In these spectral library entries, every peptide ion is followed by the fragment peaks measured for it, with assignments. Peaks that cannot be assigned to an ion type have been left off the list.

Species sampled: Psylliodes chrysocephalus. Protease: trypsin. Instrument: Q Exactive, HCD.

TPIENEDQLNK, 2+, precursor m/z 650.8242
129.1024 ... 75 (y(1)-H2O)
130.0865 ... 8 (y(1)-NH3)
147.1133 ... 31 (y(1))
171.1126 ... 57 (a(2))
183.1496 ... 34 (int(PI-CO))
199.1079 ... 46 (b(2))
211.1438 ... 19 (int(PI))
244.1297 ... 17 (y(2)-NH3)
261.1562 ... 67 (y(2))
312.1909 ... 25 (b(3))
340.1864 ... 9 (int(PIE))
374.2393 ... 27 (y(3))
441.2335 ... 18 (b(4))
502.2961 ... 17 (y(4))
600.3002 ... 100 (y(10) 2+)
617.3261 ... 16 (y(5))
641.8127 ... 24 (precursor-H2O 2+)
642.3061 ... 20 (precursor-NH3 2+)
799.3472 ... 9 (b(7))
860.4136 ... 52 (y(7))
927.4089 ... 10 (b(8))
971.4341 ... 8 (y(8)-H2O)
989.4520 ... 83 (y(8))
1102.5367 ... 45 (y(9))
Match probability: 99%